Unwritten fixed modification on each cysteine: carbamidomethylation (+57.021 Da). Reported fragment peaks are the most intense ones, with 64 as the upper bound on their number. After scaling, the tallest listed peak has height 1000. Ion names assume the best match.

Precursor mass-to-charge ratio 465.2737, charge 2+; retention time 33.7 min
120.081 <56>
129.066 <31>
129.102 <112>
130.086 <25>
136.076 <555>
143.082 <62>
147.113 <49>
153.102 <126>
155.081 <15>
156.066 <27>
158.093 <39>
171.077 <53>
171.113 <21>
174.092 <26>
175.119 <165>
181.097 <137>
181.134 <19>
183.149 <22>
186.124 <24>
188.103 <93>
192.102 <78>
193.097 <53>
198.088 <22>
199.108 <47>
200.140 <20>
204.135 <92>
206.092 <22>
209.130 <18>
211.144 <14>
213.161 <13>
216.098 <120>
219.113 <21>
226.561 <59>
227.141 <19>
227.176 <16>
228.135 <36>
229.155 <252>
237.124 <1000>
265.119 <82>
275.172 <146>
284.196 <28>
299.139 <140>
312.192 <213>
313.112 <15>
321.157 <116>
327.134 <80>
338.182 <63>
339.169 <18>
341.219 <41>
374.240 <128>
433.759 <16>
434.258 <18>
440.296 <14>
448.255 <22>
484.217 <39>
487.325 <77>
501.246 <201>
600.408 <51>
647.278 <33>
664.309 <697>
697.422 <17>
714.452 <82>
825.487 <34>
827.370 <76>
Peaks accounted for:
- y1-H2O+, 129.102
- y1-NH3+, 130.086
- y1+, 147.113
- y2-H2O+, 186.124
- a2+, 188.103
- b2-H2O+, 198.088
- y2+, 204.135
- b2+, 216.098
- y3+, 275.172
- b3-NH3+, 313.112
- y4+, 374.240
- y5+, 487.325
- y6+, 600.408
- y7-NH3+, 697.422
- y7+, 714.452
Match: NTNLLVAGK
Estimated confidence: confident
Explained intensity: 18%
Backbone bonds with an ion: 7 of 8
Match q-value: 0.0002
Precursor neutral mass: 928.533 Da
Stretches of unproven order: N1-T2

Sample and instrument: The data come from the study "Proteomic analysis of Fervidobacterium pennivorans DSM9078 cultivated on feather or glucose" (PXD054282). The origin of the sample is Fervidobacterium pennivorans DSM 9078. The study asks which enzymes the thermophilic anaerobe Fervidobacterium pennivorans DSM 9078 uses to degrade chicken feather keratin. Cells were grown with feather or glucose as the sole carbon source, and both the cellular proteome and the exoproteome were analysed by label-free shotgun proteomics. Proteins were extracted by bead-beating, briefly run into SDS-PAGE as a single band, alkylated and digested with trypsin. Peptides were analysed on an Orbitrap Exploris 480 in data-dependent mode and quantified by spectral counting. Conditions of this sample: strain: DSM 9078; genome: CP003260. Digestion: trypsin. The instrument used was Orbitrap Exploris 480.